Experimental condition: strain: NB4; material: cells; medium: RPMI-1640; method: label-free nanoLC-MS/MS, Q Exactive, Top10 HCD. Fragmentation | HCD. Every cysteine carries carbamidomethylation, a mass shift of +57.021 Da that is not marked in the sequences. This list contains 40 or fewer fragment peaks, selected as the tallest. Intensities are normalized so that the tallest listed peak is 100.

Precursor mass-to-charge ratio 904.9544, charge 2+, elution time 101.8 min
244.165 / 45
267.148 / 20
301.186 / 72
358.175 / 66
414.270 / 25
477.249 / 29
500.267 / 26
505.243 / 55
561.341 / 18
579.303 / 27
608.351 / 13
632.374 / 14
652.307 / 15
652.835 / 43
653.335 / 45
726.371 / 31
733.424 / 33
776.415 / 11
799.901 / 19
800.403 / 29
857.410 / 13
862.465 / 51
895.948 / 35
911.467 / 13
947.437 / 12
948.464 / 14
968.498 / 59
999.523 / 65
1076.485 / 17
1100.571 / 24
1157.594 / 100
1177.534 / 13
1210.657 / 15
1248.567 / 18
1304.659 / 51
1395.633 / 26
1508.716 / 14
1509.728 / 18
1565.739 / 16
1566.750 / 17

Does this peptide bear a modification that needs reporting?
Yes, this peptide carries cyclisation to pyroglutamate on the N-terminus.

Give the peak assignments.
244.17	y2 +PK
301.19	y3 +G
414.27	y4 +L
561.34	y5 +F
632.37	y6 +A
733.42	y7 +T
862.47	y8 +E
999.52	y9 +H
500.27	y9++
1100.57	y10 +T
1157.59	y11 +G
579.30	y11++
1304.66	y12 +F
652.84	y12++
726.37	y13++ +F
799.90	y14++ +F
358.18	b3 +[-17.0265]-QVF
505.24	b4 +F
652.31	b5 +F
947.44	b8 +GTH
1076.49	b9 +E
1177.53	b10 +T
1248.57	b11 +A
1395.63	b12 +F
1508.72	b13 +L
1565.74	b14 +G
477.25	a4
895.95	p-H2O++
653.34	y12++ iso1
800.40	y14++ iso1
1509.73	b13 iso1
1566.75	b14 iso1

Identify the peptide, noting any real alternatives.
* [-17.0265]-QVFFFGTHETAFLGPK (0.99)

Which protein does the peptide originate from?
Hepatoma-derived growth factor (HDGF, P51858), residues 46 to 61.

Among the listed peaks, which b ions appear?
b3, b4, b5, b8, b9, b10, b11, b12, b13 and b14.

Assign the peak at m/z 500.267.
m/z 500.267 is identified as y9++, representing the last 9 residues (HETAFLGPK), charge 2+.